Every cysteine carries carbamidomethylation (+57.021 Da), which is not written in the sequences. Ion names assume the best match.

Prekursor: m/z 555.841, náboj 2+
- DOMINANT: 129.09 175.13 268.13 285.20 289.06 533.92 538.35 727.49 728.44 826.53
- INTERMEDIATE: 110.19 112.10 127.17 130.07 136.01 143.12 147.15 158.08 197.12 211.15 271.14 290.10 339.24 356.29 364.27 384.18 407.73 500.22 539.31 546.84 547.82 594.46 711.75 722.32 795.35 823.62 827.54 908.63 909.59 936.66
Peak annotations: 727.49 is y6 | 175.13 is y1 | 268.13 is b3-17 | 129.09 is b2 | 285.20 is b3 | 826.53 is y7 | 728.44 is y6+i | 908.63 is a9 | 594.46 is b6 | 356.29 is a4 | 364.27 is y6(2+) | 722.32 is b7 | 546.84 is parent-18(2+) | 936.66 is b9 | 827.54 is y7+i | 823.62 is b8 | 384.18 is b4 | 158.08 is y1-17
Peptide call: AGRVPLQTLR
Match probability: 99%
Formula: C48H87N17O13
Matched intensity: 57%
From protein: Small ribosomal subunit protein uS3c (rps3, Q08365)
Residues: 673-682

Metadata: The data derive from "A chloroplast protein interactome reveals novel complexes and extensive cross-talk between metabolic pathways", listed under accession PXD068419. The analysed material came from Chlamydomonas reinhardtii. Sample conditions: material: cells; genotype: expressing Venus-3xFLAG-tagged chloroplast protein; treatment: anti-FLAG affinity purification; medium: TP medium, air bubbling, 150 umol photons m-2 s-1 light; extract: FLAG pull-down eluate, in-gel tryptic digest. The digesting enzyme was trypsin. Analysis was carried out on Orbitrap Fusion Lumos. Expect fragment mass errors of up to 0.5 m/z.